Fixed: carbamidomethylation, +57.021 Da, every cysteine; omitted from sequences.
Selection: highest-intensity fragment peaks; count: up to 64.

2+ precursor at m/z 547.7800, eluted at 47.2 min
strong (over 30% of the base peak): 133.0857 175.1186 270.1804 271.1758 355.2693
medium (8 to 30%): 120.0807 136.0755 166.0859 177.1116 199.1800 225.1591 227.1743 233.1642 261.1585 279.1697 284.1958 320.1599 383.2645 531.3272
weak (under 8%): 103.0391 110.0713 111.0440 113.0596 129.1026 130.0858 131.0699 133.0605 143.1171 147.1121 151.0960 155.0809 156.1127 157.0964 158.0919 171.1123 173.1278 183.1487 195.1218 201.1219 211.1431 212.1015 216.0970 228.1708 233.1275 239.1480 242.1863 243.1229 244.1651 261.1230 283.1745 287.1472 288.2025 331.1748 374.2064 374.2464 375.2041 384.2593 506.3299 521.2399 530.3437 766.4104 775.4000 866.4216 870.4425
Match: LPYLSSGGPGF
Confidence: low
Alternative assignments: nothing close
Measured neutral mass: 1093.545 Da
Annotation: 120.08 [immonium F]; 136.08 [immonium Y]; 166.09 [y1]; 183.15 [a2]; 211.14 [b2]; 320.16 [y3]; 374.21 [b3]; 521.24 [y6]; 775.40 [b8]

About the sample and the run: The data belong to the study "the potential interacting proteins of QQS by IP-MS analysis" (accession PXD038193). The sample was taken from Arabidopsis thaliana. Digestion: trypsin. Setup: LTQ, HCD.